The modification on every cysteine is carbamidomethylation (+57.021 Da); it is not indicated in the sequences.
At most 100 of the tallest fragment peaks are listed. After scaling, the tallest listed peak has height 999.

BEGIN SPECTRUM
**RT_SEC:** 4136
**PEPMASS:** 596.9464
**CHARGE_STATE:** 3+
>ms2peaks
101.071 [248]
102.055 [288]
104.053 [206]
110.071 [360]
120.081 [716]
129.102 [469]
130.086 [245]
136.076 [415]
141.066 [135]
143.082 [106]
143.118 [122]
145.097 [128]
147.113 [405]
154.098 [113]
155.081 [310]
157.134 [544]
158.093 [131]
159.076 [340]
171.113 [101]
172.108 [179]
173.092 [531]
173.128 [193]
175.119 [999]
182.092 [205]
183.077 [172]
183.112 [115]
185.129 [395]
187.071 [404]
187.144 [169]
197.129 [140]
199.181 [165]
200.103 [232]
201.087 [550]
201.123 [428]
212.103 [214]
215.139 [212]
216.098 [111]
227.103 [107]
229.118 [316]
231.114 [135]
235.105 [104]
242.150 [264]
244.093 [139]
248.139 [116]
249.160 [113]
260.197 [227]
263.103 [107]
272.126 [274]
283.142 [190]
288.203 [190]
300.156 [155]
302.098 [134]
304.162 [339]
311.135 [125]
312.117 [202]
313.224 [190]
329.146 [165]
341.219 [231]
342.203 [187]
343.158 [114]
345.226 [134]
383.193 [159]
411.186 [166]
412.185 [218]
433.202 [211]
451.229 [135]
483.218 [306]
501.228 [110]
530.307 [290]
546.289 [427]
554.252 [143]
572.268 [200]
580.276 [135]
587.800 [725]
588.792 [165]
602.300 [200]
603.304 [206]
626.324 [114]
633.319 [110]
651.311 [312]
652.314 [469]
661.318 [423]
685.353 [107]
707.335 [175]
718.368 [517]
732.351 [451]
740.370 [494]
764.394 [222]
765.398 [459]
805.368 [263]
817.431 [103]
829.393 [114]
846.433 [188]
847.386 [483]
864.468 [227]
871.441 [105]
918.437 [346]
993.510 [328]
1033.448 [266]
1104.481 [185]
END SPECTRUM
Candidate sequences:
1. AEAAASALADADADLEER: 99%
Chemical formula: C72H117N21O32
Theoretical neutral mass: 1787.8174 Da
Intensity explained: 28%
Backbone bonds with an ion: 14 of 17
Order not shown by the fragments: A1-E2, A5-S6, D10-A11
Matched peaks:
immonium E: 102.055
y1-NH3: 158.093
a2: 173.092
y1: 175.119
b2-H2O: 183.077
b2: 201.087
b3: 272.126
int LAD: 300.156
int DAD: 302.098
y2: 304.162
b4: 343.158
y3: 433.202
b6-H2O: 483.218
b6: 501.228
y4: 546.289
b7-H2O: 554.252
b7: 572.268
y5: 661.318
b8: 685.353
y6: 732.351
y7: 847.386
y9: 1033.448
y10: 1104.481
Likely also present: QAEVLAEFER (2+), giving b2 200.103, b3 329.146, y3 451.229, y4 580.276, y5 651.311, y6 764.394

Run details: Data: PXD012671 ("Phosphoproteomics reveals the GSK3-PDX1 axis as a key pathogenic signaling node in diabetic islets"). Species listed for the study: Homo sapiens and Mus musculus. Recorded for this sample: material: pancreatic islets. Proteolytic enzyme: trypsin. These are HCD spectra acquired on Q Exactive.